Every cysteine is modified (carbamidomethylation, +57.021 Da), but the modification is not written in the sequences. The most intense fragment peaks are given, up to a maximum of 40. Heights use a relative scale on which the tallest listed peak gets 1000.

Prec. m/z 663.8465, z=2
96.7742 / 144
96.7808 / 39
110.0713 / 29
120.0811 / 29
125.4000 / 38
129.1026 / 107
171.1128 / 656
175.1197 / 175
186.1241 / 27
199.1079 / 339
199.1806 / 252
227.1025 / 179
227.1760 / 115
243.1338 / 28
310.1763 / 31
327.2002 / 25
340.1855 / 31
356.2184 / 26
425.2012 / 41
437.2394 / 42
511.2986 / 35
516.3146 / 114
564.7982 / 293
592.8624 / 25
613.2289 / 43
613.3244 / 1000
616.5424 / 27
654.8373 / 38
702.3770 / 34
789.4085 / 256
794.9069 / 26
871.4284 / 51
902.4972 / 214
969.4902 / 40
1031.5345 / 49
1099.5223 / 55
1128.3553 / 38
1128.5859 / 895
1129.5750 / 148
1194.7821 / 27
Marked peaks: 175.12: y1+ +R, 516.31: y4+ +IID, 702.38: y6+ +AD, 789.41: y7+ +S, 902.50: y8+ +L, 1031.53: y9+ +E, 1128.59: y10+ +P, 564.80: y10++, 613.32: y11++ +P, 199.11: b2+ +TP, 425.20: b4+ +PE, 171.11: a2+, 654.84: precursor-H2O++, 199.18: int(II-CO), 227.10: int(PE), 227.18: int(II), 243.13: int(EL), 340.19: int(PEL), 437.24: int(PPEL)
Best match: TPPELSADIIDR (prob. 0.99)
Error: -3.2 ppm
Explained intensity: 82%
Bonds covered: 8 of 11
Protein: Cell shape-determining protein Mbl (mbl, P39751)
Location: 266-277
Species: Bacillus subtilis
Observed mass: 1325.678 Da

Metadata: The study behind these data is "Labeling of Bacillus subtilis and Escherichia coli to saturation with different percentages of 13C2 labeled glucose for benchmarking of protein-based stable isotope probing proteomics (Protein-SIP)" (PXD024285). Organisms in this study: Escherichia coli and Bacillus subtilis subsp. subtilis 6051-HGW. Recorded for this sample: strain: ATCC 6051; material: cells; medium: Bacillus minimal medium with glucose; treatment: glucose-2-13C labeling; dose: 0% 13C2 glucose (natural abundance). The peptides result from digestion with trypsin. Precursors were fragmented using HCD; instrument: Q Exactive Plus.